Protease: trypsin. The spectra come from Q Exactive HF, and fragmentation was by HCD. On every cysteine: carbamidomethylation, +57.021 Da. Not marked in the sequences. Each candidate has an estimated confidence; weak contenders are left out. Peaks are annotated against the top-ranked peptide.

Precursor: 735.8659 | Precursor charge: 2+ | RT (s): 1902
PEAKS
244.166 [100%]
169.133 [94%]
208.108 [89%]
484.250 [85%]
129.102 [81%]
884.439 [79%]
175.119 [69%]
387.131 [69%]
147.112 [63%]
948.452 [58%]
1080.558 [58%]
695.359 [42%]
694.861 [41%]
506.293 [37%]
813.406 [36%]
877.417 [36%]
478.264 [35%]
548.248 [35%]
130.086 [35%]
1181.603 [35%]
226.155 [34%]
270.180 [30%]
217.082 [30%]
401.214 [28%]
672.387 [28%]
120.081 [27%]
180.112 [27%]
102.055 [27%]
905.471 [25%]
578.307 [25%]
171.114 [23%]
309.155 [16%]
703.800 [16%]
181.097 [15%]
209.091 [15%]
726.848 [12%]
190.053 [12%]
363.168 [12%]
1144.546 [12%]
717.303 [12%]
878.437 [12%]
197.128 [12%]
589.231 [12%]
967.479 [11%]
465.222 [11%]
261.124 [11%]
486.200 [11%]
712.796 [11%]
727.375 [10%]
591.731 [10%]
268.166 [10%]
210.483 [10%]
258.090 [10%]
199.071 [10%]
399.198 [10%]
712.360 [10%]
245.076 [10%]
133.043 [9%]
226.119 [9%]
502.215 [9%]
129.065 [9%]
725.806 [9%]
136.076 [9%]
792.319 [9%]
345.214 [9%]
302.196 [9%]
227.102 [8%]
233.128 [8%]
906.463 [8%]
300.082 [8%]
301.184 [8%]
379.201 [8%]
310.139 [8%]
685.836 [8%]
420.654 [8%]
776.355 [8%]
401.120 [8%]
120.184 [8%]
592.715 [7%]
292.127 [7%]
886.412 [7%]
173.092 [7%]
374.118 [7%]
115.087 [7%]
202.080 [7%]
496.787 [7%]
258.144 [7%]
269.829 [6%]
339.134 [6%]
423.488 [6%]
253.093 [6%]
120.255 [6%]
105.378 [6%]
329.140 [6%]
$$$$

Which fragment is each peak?
102.055 (imm E); 175.119 (y_1); 208.108 (b_2-H2O); 209.091 (b_2-NH3); 226.119 (b_2); 268.166 (int. PVA); 309.155 (b_3-H2O); 310.139 (b_3-NH3); 401.214 (y_3); 484.250 (y_4-CH4SO); 548.248 (y_4); 695.359 (b_7); 712.360 (y_6-CH4SO); 726.848 (precursor-H2O²⁺); 776.355 (y_6); 813.406 (y_7-CH4SO); 877.417 (y_7); 905.471 (b_9-H2O); 906.463 (b_9-NH3); 948.452 (y_8); 1144.546 (y_10)

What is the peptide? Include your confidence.
QPTPVATLDM[Oxidation]PER (near certain, 99%)